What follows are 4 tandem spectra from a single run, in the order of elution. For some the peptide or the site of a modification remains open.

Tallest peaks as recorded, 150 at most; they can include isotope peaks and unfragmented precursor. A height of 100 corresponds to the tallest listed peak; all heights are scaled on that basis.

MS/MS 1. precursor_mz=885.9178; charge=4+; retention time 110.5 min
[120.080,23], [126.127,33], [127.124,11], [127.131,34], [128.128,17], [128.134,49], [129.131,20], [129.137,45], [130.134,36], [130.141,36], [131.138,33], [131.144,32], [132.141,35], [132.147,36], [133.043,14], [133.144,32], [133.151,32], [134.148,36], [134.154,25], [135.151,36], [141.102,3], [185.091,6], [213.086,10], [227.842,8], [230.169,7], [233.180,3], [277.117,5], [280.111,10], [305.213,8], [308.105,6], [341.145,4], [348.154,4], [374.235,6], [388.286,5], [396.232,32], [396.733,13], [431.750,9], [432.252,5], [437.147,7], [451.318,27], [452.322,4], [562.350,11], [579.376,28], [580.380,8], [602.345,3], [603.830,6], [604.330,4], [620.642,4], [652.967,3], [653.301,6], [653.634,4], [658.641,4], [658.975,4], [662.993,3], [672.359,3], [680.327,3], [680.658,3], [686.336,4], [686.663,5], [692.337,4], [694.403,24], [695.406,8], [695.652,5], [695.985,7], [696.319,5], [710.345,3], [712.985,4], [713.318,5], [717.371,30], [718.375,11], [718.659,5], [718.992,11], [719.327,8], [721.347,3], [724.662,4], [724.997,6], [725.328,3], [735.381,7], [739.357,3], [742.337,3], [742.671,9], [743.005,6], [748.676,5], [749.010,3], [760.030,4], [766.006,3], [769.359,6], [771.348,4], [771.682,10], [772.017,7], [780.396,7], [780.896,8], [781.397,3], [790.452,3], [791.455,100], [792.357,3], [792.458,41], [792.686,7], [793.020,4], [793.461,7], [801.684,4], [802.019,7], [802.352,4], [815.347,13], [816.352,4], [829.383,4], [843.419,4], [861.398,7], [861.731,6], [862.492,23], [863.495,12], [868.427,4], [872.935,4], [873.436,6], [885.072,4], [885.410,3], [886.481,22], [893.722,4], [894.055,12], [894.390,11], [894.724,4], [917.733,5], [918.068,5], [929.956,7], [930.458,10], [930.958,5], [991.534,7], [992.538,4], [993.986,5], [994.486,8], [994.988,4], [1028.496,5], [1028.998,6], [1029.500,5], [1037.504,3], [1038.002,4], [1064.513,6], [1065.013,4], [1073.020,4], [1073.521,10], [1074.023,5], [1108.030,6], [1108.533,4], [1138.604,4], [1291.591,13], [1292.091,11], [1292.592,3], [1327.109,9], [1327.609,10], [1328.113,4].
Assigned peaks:
mz,ion
451.318,y1
579.376,y2
694.403,y3
791.455,y4
396.232,y4²⁺
862.492,y5
431.750,y5²⁺
991.534,y6
1138.604,y7
815.347,b4
721.347,b9²⁺
829.383,b11²⁺
652.967,b14³⁺
695.652,b15³⁺
724.662,b16³⁺
801.684,b18³⁺
893.722,b20³⁺
562.350,y2-NH3
602.345,b3-H3PO4
717.371,b4-H3PO4
603.830,b8-H3PO4²⁺
672.359,b9-H3PO4²⁺
780.396,b11-H3PO4²⁺
872.935,b13-H3PO4²⁺
929.956,b14-H3PO4²⁺
993.986,b15-H3PO4²⁺
1037.504,b16-H3PO4²⁺
1073.020,b17-H3PO4²⁺
185.091,internal PD-CO
213.086,internal PD
277.117,internal FE
280.111,internal C(+57.02)F-CO
308.105,internal C(+57.02)F
341.145,internal PDQ
348.154,internal FEA
437.147,internal C(+57.02)FE
120.080,imm(F)
133.043,imm(C(cam))
305.213,cleaved tag
126.127,tag reporter
127.124,tag reporter
127.131,tag reporter
128.128,tag reporter
128.134,tag reporter
129.131,tag reporter
129.137,tag reporter
130.134,tag reporter
130.141,tag reporter
131.138,tag reporter
131.144,tag reporter
132.141,tag reporter
132.147,tag reporter
133.144,tag reporter
133.151,tag reporter
134.148,tag reporter
134.154,tag reporter
135.151,tag reporter
396.733,y4²⁺ iso1
432.252,y5²⁺ iso1
452.322,y1 iso1
580.380,y2 iso1
604.330,b8-H3PO4²⁺ iso1
653.301,b14³⁺ iso1
653.634,b14³⁺ iso2
695.406,y3 iso1
695.985,b15³⁺ iso1
696.319,b15³⁺ iso2
718.375,b4-H3PO4 iso1
724.997,b16³⁺ iso1
725.328,b16³⁺ iso2
780.896,b11-H3PO4²⁺ iso1
781.397,b11-H3PO4²⁺ iso2
792.458,y4 iso1
793.461,y4 iso2
802.019,b18³⁺ iso1
802.352,b18³⁺ iso2
816.352,b4 iso1
863.495,y5 iso1
873.436,b13-H3PO4²⁺ iso1
894.055,b20³⁺ iso1
894.390,b20³⁺ iso2
894.724,b20³⁺ iso3
930.458,b14-H3PO4²⁺ iso1
930.958,b14-H3PO4²⁺ iso2
992.538,y6 iso1
994.486,b15-H3PO4²⁺ iso1
994.988,b15-H3PO4²⁺ iso2
1038.002,b16-H3PO4²⁺ iso1
1073.521,b17-H3PO4²⁺ iso1
1074.023,b17-H3PO4²⁺ iso2
Ranking:
#1 (+304.21)-S(+79.97)VEDVRPHHTDANNQSAC(+57.02)FEAPDQK(+304.21) - 0.99
Modifications: a TMTpro tag on the N-terminus, phosphorylation on S1, carbamidomethylation on C18 and a TMTpro tag on K25 | Formula: C133[13C]14H229N40[15N]4O53PS | Share of listed intensity explained: 79% | Backbone bonds with an ion: 13 of 24 | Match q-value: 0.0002

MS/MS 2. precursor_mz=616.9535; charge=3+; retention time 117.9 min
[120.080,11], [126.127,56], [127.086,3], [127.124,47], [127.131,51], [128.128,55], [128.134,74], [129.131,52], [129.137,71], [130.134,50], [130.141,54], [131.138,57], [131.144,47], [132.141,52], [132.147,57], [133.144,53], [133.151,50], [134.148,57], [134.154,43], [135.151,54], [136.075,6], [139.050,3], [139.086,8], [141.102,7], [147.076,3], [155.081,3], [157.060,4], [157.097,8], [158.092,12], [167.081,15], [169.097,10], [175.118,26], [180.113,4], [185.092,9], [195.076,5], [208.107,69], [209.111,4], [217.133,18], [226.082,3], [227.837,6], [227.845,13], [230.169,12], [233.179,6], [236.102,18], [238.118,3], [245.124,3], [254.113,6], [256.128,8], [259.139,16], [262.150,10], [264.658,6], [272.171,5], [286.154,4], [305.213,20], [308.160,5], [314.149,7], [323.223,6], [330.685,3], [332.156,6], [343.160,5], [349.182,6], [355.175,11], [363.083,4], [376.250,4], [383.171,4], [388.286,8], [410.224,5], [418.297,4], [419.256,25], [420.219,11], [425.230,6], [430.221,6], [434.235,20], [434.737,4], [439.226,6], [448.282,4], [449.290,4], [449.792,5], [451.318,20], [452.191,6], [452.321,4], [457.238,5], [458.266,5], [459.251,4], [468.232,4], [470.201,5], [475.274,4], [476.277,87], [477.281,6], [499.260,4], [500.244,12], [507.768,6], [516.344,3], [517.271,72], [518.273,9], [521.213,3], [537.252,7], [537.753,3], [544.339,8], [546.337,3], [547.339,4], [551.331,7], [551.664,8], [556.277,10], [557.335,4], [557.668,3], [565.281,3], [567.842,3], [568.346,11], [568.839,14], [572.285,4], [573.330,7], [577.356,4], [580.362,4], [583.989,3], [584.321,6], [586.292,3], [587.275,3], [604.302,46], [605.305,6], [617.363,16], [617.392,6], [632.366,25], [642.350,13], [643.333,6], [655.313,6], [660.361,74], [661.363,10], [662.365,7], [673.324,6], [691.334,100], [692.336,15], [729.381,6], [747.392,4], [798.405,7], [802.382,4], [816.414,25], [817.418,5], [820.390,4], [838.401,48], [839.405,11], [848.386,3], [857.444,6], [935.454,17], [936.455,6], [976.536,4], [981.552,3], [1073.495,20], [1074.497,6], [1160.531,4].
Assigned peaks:
mz,ion
175.118,y1
262.150,y2
349.182,y3
420.219,y4
517.271,y5
259.139,y5²⁺
604.302,y6
691.334,y7
838.401,y8
935.454,y9
468.232,y9²⁺
419.256,b1
476.277,b2
573.330,b3
660.361,b4
747.392,b5
158.092,y1-NH3
245.124,y2-NH3
332.156,y3-NH3
499.260,y5-H2O
500.244,y5-NH3
586.292,y6-H2O
587.275,y6-NH3
673.324,y7-H2O
820.390,y8-H2O
458.266,b2-H2O
459.251,b2-NH3
642.350,b4-H2O
643.333,b4-NH3
729.381,b5-H2O
816.414,b6-H3PO4
448.282,a2
632.366,a4
127.086,internal GP-CO
141.102,internal PA-CO
155.081,internal GP
157.097,internal PS-CO
167.081,internal PS-H2O
169.097,internal PA
185.092,internal PS
238.118,internal SPA-H2O
256.128,internal SPA
343.160,internal SSPA
120.080,imm(F)
305.213,cleaved tag
126.127,tag reporter
127.124,tag reporter
127.131,tag reporter
128.128,tag reporter
128.134,tag reporter
129.131,tag reporter
129.137,tag reporter
130.134,tag reporter
130.141,tag reporter
131.138,tag reporter
131.144,tag reporter
132.141,tag reporter
132.147,tag reporter
133.144,tag reporter
133.151,tag reporter
134.148,tag reporter
134.154,tag reporter
135.151,tag reporter
477.281,b2 iso1
518.273,y5 iso1
605.305,y6 iso1
661.363,b4 iso1
662.365,b4 iso2
692.336,y7 iso1
817.418,b6-H3PO4 iso1
839.405,y8 iso1
936.455,y9 iso1
Ranking:
#1 (+304.21)-NGPSSS(+79.97)PFSSPASSR - 0.99
Modifications: a TMTpro tag on the N-terminus and phosphorylation on S6 | Formula: C68[13C]7H119N20[15N]2O30P | Share of listed intensity explained: 77% | Backbone bonds with an ion: 14 of 14 | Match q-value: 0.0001

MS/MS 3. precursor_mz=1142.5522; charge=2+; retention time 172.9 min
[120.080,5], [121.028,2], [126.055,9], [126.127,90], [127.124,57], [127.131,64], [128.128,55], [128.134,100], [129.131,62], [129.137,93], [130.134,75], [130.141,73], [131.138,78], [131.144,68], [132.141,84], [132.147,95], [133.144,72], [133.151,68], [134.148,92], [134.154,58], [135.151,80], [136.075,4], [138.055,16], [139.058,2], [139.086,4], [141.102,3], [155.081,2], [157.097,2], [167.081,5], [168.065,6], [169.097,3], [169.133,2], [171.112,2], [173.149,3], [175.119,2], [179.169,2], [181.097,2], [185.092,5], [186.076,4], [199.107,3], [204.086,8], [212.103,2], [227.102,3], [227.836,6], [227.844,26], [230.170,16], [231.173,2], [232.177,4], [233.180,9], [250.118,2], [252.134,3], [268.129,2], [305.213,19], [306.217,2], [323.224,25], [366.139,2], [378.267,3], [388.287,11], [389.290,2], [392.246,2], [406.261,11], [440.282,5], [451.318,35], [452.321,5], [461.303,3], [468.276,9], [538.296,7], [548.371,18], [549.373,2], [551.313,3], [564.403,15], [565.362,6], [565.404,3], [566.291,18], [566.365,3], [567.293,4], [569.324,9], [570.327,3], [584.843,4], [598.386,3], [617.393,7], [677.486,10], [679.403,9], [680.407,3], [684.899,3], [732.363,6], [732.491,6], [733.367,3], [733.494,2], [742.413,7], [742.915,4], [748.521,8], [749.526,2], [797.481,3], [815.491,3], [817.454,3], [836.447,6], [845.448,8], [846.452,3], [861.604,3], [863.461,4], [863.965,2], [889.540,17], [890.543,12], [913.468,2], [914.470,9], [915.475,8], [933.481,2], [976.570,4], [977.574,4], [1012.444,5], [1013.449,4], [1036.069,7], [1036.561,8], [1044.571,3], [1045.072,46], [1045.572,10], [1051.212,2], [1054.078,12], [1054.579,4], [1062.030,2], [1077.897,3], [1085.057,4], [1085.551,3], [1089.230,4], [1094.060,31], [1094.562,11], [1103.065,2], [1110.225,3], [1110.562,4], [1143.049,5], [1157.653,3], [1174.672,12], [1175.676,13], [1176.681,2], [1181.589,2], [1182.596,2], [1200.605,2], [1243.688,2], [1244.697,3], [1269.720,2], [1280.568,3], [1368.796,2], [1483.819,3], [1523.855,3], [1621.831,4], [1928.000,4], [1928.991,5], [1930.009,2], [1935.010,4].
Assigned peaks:
mz,ion
451.318,y1
565.362,y2
679.403,y3
889.540,y5
976.570,y6
1174.672,y8
406.261,b1
566.291,b2
1157.653,y8-NH3
1243.688,y9-H3PO4
732.363,b4-H3PO4
845.448,b5-H3PO4
1012.444,b6-H3PO4
378.267,a1
538.296,a2
305.213,cleaved tag
126.127,tag reporter
127.124,tag reporter
127.131,tag reporter
128.128,tag reporter
128.134,tag reporter
129.131,tag reporter
129.137,tag reporter
130.134,tag reporter
130.141,tag reporter
131.138,tag reporter
131.144,tag reporter
132.141,tag reporter
132.147,tag reporter
133.144,tag reporter
133.151,tag reporter
134.148,tag reporter
134.154,tag reporter
135.151,tag reporter
306.217,cleaved tag iso1
452.321,y1 iso1
566.365,y2 iso1
567.293,b2 iso1
680.407,y3 iso1
733.367,b4-H3PO4 iso1
846.452,b5-H3PO4 iso1
890.543,y5 iso1
977.574,y6 iso1
1013.449,b6-H3PO4 iso1
1175.676,y8 iso1
1176.681,y8 iso2
1244.697,y9-H3PO4 iso1
Ranking:
#1 (+304.21)-TC(+57.02)PS(+79.97)LS(+79.97)PTSPLNNK(+304.21) - 0.99
Modifications: a TMTpro tag on the N-terminus, carbamidomethylation on C2, phosphorylation on S4, phosphorylation on S6 and a TMTpro tag on K14 | Formula: C79[13C]14H158N20[15N]4O35P2S | Share of listed intensity explained: 73% | Backbone bonds with an ion: 8 of 13 | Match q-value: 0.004

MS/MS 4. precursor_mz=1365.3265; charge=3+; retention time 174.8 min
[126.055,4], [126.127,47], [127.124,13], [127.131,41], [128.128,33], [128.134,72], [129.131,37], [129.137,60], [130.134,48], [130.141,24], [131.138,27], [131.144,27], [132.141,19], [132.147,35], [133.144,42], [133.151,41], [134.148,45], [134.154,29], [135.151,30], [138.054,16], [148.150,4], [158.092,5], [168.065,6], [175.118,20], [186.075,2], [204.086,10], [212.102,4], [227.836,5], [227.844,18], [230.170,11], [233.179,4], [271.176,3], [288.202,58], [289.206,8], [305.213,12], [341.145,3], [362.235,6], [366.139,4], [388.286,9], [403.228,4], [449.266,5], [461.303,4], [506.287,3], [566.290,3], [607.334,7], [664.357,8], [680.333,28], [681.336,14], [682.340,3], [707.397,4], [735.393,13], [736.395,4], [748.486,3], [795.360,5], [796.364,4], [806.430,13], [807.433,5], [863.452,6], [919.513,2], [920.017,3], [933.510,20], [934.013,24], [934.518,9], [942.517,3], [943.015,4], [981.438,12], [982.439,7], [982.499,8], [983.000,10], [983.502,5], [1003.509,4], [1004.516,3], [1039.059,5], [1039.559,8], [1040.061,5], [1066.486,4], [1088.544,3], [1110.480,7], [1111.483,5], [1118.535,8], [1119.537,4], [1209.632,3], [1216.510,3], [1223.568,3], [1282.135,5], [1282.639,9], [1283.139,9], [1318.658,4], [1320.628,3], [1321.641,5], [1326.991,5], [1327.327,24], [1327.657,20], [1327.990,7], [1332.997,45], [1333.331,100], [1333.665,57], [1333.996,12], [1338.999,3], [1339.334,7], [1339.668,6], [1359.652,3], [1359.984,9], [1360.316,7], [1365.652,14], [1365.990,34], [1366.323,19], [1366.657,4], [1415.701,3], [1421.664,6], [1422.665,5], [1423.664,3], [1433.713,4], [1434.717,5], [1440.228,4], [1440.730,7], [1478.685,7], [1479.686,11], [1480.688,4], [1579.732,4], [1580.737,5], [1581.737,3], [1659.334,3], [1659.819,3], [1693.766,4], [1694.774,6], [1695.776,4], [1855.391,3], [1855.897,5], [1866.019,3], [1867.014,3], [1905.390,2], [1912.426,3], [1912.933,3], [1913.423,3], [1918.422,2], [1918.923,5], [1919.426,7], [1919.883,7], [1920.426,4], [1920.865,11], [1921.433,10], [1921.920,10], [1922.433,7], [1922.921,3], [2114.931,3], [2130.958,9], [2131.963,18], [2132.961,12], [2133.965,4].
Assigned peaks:
mz,ion
175.118,y1
288.202,y2
403.228,y3
566.290,y4
680.333,y5
795.360,y6
981.438,y7
1110.480,y8
1223.568,y9
1421.664,y11
1478.685,y12
1579.732,y13
1693.766,y14
1919.883,y16
2130.958,y18
1282.135,y19²⁺
1580.737,y24²⁺
362.235,b1
449.266,b2
506.287,b3
607.334,b4
664.357,b5
735.393,b6
806.430,b7
863.452,b8
1216.510,b11
982.499,b15²⁺
158.092,y1-NH3
271.176,y2-NH3
1003.509,b10-H3PO4
1118.535,b11-H3PO4
1320.628,b13-H3PO4
1433.713,b14-H3PO4
1866.019,b15-H3PO4
933.510,b15-H3PO4²⁺
1039.059,b17-H3PO4²⁺
707.397,a6
1359.652,parent-NH3³⁺
212.102,internal PN
341.145,internal NPE
748.486,internal TTIK(+304.21)
305.213,cleaved tag
126.127,tag reporter
127.124,tag reporter
127.131,tag reporter
128.128,tag reporter
128.134,tag reporter
129.131,tag reporter
129.137,tag reporter
130.134,tag reporter
130.141,tag reporter
131.138,tag reporter
131.144,tag reporter
132.141,tag reporter
132.147,tag reporter
133.144,tag reporter
133.151,tag reporter
134.148,tag reporter
134.154,tag reporter
135.151,tag reporter
289.206,y2 iso1
681.336,y5 iso1
682.340,y5 iso2
736.395,b6 iso1
796.364,y6 iso1
807.433,b7 iso1
934.013,b15-H3PO4²⁺ iso1
934.518,b15-H3PO4²⁺ iso2
982.439,y7 iso1
983.000,b15²⁺ iso1
983.502,b15²⁺ iso2
1004.516,b10-H3PO4 iso1
1039.559,b17-H3PO4²⁺ iso1
1040.061,b17-H3PO4²⁺ iso2
1111.483,y8 iso1
1119.537,b11-H3PO4 iso1
1282.639,y19²⁺ iso1
1283.139,y19²⁺ iso2
1321.641,b13-H3PO4 iso1
1359.984,parent-NH3³⁺ iso1
1360.316,parent-NH3³⁺ iso2
1422.665,y11 iso1
1423.664,y11 iso2
1434.717,b14-H3PO4 iso1
1479.686,y12 iso1
1480.688,y12 iso2
1694.774,y14 iso1
1695.776,y14 iso2
1867.014,b15-H3PO4 iso1
2131.963,y18 iso1
2132.961,y18 iso2
2133.965,y18 iso3
Ranking:
#1 (+304.21)-GSGTGAAGAS(+79.97)DTTIK(+304.21)PNPENTGPTLEWDNYDLR - 0.45
#2 (+304.21)-GSGTGAAGASDT(+79.97)TIK(+304.21)PNPENTGPTLEWDNYDLR - 0.25
#3 (+304.21)-GSGTGAAGASDTT(+79.97)IK(+304.21)PNPENTGPTLEWDNYDLR - 0.25
The fragments leave the site open.

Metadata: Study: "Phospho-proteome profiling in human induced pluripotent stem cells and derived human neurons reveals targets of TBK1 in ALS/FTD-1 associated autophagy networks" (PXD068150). Derived from Homo sapiens. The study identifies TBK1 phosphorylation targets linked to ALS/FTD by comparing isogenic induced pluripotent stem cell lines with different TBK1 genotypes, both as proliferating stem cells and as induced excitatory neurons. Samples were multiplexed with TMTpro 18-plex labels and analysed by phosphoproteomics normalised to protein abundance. Conditions of this sample: method: TMTpro 18-plex, Orbitrap HCD MS2. The proteins underwent trypsin digestion. Tandem mass spectra were obtained by HCD.